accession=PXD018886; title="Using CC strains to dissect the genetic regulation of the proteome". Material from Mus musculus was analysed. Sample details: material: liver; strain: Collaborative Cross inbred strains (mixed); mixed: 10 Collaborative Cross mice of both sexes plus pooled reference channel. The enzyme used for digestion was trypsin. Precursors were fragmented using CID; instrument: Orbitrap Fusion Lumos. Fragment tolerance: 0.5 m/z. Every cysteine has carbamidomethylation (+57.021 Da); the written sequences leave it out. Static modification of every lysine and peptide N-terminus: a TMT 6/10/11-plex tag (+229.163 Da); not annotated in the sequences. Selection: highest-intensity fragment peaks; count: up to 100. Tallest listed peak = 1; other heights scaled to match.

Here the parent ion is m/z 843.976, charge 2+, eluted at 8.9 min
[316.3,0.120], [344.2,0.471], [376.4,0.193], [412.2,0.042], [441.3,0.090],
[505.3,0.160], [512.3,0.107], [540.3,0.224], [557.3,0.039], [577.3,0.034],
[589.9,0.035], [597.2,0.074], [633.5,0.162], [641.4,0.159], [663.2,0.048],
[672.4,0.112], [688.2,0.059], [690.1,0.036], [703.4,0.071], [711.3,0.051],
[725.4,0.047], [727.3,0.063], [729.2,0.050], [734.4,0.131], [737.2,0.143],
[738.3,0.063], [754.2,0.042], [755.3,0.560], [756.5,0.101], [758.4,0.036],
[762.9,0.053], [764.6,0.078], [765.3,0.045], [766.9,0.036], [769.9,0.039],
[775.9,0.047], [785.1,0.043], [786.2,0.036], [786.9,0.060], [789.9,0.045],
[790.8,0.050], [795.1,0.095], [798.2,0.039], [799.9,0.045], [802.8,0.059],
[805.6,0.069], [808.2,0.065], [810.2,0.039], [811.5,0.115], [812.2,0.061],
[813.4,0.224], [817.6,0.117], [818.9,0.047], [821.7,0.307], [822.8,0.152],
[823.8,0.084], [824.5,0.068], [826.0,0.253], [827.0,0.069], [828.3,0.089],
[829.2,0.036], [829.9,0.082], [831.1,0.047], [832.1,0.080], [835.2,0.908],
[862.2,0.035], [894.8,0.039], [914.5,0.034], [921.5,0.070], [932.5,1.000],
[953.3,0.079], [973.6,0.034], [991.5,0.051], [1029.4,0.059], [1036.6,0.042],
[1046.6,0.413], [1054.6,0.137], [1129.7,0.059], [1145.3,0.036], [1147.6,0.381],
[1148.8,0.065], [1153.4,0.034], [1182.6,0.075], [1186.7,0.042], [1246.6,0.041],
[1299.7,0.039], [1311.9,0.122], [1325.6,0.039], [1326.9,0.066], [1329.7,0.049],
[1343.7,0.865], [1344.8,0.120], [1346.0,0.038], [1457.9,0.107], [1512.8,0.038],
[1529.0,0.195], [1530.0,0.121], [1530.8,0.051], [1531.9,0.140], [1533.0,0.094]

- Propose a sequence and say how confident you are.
  NPVTNPTTQEK, high

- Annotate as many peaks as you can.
  y1 376.4; y2 505.3; y3 633.5; y4 734.4; y6 932.5; y7 1046.6; y8 1147.6; y9 1246.6; y10 1343.7; y10^2 672.4; b1 344.2; b2 441.3; b3 540.3; b4 641.4; b5 755.3; b8 1054.6; b9 1182.6; y6-H2O 914.5; y8-H2O 1129.7; b8-H2O 1036.6; a1 316.3; a3 512.3; a6 824.5; prec-H2O^2 835.2; b5+i 756.5; y8+i 1148.8; y10+i 1344.8

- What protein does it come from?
  Solute carrier organic anion transporter family member 1B2 (Slco1b2, Q9JJL3), residues 301 to 311.